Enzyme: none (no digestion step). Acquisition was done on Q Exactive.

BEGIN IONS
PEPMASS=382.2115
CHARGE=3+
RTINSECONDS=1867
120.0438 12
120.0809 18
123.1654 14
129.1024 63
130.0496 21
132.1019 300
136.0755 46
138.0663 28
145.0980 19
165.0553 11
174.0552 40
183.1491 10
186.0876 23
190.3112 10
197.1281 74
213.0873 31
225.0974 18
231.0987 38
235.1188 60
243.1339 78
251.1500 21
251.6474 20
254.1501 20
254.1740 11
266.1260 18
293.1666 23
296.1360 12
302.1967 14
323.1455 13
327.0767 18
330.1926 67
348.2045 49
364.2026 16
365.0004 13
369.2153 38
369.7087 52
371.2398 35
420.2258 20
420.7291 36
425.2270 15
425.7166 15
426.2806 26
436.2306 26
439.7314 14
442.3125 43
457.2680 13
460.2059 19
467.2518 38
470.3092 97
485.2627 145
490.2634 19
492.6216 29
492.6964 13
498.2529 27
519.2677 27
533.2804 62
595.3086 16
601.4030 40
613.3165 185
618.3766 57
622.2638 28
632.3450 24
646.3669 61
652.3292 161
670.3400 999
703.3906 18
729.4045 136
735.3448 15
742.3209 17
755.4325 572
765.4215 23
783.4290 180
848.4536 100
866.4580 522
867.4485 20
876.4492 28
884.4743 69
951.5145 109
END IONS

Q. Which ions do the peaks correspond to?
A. 132.10: y1, 235.12: b2, 348.20: b3, 485.26: b4, 243.13: b4 2+, 613.32: b5, 670.34: b6, 783.43: b7, 884.47: b8, 457.27: y4-H2O, 330.19: b3-H2O, 467.25: b4-H2O, 595.31: b5-H2O, 652.33: b6-H2O, 765.42: b7-H2O, 866.46: b8-H2O, 867.45: b8-NH3, 498.25: b9-H2O 2+, 755.43: a7, 186.09: int. QG, 213.09: int. TE-H2O, 231.10: int. TE, 251.15: int. IH, 266.13: int. HQ, 323.15: int. HQG, 436.23: int. IHQG, 533.28: int. PIHQG, 646.37: int. PIHQGI

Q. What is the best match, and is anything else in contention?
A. HPIHQGITEL (confidence 99%)

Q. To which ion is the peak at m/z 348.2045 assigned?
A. You are looking at b3 at m/z 348.2045, which corresponds to the first 3 residues (HPI), charge 1+.

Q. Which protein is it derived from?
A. Kinetochore-associated protein DSN1 homolog (DSN1, Q9H410), residues 111 to 120.

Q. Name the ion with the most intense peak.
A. That peak, m/z 670.3400, is b6: the first 6 residues (HPIHQG), charge 1+.